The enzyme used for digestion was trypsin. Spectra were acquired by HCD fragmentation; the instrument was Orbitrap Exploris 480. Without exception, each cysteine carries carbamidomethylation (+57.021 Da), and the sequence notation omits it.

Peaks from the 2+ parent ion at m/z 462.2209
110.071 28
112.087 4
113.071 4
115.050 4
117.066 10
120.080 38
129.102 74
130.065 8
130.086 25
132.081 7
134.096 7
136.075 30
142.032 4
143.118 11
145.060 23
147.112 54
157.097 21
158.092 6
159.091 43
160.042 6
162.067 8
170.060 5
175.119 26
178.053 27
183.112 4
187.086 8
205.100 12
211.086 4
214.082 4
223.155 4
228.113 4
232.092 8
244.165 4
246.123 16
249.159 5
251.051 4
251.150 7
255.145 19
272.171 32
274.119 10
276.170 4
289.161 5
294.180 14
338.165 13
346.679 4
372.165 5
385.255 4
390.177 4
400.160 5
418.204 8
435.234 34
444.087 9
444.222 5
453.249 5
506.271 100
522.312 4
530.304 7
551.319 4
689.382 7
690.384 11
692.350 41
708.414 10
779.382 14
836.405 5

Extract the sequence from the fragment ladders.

The uncharged mass of the precursor at m/z 462.2209 (2+) is 922.427 Da.

With water plus a proton (19.018) as the starting point, the y ladder from the C-terminus reads:
y1 175.119: +156.101 = R
y2 272.171: +97.052 = P
y3 435.234: +163.063 = Y
y4 506.271: +71.037 = A
y5 692.350: +186.079 = W
y6 779.382: +87.032 = S
y7 836.405: +57.023 = G
Remaining mass between the last y ion and MH+: 87.03 = S

b ions: N-terminus first, starting mass one proton (1.007):
b2 145.060: +144.053 = a gap that may be G + S (this step gives no order)
b3 232.092: +87.032 = S

The peptide assignment is SGSWAYPR, for which the calculated mass is 922.430 Da.

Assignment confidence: high
Peak identities: {"112.09": "immonium R-NH3", "117.07": "a2", "136.08": "immonium Y", "145.06": "b2", "158.09": "y1-NH3", "159.09": "immonium W", "175.12": "y1", "214.08": "b3-H2O", "232.09": "b3", "246.12": "internal-SW-CO", "255.15": "y2-NH3", "272.17": "y2", "274.12": "internal-SW", "338.17": "y5-NH3(2+)", "346.68": "y5(2+)", "400.16": "b4-H2O", "418.20": "y3-NH3", "435.23": "y3", "506.27": "y4", "692.35": "y5", "779.38": "y6", "836.41": "y7"}